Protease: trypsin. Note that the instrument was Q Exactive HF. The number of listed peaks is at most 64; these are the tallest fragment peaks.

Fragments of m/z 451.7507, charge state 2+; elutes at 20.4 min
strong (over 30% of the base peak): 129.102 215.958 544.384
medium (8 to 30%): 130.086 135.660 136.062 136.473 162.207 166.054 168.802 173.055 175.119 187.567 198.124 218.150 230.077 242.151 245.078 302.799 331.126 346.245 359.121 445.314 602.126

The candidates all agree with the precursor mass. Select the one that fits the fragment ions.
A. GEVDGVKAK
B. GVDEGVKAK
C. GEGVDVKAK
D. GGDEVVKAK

Option D, GGDEVVKAK. Matches (b and y ions) = 3 for A, 3 for B, 3 for C and 6 for D.

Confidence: secure, 99%
Peak identities:
ion	m/z
y2	218.150
y3	346.245
y4	445.314
y5	544.384
b3	230.077
b4	359.121
y1-H2O	129.102
y1-NH3	130.086
a4	331.126